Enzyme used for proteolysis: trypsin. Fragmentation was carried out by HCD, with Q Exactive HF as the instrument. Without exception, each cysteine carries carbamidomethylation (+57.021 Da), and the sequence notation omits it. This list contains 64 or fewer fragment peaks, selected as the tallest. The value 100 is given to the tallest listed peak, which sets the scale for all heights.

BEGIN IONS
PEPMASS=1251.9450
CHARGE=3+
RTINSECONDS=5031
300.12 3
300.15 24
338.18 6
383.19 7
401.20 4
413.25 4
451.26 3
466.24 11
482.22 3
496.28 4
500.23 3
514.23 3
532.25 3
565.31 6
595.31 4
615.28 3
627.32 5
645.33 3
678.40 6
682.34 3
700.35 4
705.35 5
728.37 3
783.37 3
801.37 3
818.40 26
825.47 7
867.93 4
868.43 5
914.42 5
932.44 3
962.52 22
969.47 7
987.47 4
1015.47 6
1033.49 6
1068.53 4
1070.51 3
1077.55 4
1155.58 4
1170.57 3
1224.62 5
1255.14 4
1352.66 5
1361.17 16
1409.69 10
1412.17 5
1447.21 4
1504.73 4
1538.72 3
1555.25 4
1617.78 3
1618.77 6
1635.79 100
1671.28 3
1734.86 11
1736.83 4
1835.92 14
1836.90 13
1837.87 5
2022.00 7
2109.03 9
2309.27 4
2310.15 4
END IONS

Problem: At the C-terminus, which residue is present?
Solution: It is arginine (R).

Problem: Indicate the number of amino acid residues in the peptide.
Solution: Length: 33 residues.

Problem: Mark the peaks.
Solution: 338.18 y2 +YR | 466.24 y3 +Q | 565.31 y4 +V | 678.40 y5 +L | 825.47 y6 +F | 962.52 y7 +H | 1077.55 y8 +D | 1224.62 y9 +F | 1352.66 y10 +Q | 1409.69 y11 +G | 705.35 y11^2 | 1538.72 y12 +E | 1635.79 y13 +P | 818.40 y13^2 | 1734.86 y14 +V | 867.93 y14^2 | 1835.92 y15 +T | 2022.00 y16 +W | 2109.03 y17 +S | 1255.14 y21^2 | 1361.17 y23^2 +PD | 1447.21 y25^2 +AT | 1504.73 y26^2 +D | 1555.25 y27^2 +T | 1671.28 y29^2 +TM | 300.15 b3 +LGE | 413.25 b4 +L | 645.33 b6 +TM | 932.44 b9 +TDA | 1033.49 b10 +T | 1617.78 y13-H2O | 1618.77 y13-NH3 | 496.28 b5-H2O | 627.32 b6-H2O | 728.37 b7-H2O | 914.42 b9-H2O | 1015.47 b10-H2O | 300.12 internal PDS | 383.19 internal VPEG | 401.20 internal GELT | 500.23 internal PDSLS | 868.43 y14^2 iso1

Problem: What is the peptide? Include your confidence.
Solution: LGELTMTDATPDSLSLSWTVPEGQFDHFLVQYR (confidence 99%)

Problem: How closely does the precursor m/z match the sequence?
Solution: The theoretical m/z is 1251.9417, which gives an error of +2.6 ppm.

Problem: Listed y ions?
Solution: y2, y3, y4, y5, y6, y7, y8, y9, y10, y11, y12, y13, y14, y15, y16, y17, y21, y23, y25, y26, y27 and y29.

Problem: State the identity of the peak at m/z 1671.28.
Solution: At m/z 1671.28 the ion is y29^2, which denotes the last 29 residues (TMTDATPDSLSLSWTVPEGQFDHFLVQYR), charge 2+.

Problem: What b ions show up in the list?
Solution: b3, b4, b6, b9 and b10.